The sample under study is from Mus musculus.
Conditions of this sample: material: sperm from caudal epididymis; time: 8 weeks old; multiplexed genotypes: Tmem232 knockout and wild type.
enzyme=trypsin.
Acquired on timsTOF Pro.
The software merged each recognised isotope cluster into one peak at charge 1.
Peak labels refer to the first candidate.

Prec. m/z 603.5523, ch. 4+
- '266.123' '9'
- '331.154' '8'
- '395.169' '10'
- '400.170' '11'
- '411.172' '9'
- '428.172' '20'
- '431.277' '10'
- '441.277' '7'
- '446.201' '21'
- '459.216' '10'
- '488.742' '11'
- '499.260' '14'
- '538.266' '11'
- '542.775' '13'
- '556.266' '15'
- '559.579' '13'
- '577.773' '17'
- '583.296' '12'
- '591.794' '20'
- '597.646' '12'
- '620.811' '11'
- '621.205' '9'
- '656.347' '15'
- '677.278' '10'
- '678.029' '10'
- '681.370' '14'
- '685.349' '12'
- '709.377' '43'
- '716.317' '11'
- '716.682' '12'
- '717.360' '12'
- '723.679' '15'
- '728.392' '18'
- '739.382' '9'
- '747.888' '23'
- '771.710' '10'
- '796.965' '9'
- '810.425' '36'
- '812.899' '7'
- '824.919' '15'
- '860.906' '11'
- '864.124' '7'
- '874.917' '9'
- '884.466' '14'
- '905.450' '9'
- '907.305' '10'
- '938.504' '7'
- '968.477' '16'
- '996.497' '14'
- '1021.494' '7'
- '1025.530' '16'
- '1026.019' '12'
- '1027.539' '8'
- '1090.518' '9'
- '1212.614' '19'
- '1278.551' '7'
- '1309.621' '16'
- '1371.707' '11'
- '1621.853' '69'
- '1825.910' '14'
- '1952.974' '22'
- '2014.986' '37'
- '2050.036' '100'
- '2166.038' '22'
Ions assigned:
  441.277 internal KPSK
  459.216 b(4)+
  499.260 internal PSKW
  556.266 internal PQSDK
  591.794 y(8)++
  709.377 y(5)+
  739.382 y(11)-NH3++
  747.888 y(11)++
  810.425 y(6)+
  968.477 y(15)-NH3++
  996.497 y(7)+
  1025.530 y(16)++
  1212.614 b(11)-NH3+
  1952.974 y(15)+
  2050.036 y(16)+
First choice: VFDPQSDKPSKWWTC(+57.02)FVKR, 90%
Cleavages seen: 7 of 18 | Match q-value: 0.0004 | Taxon: Mus musculus | Observed mass: 2410.180 Da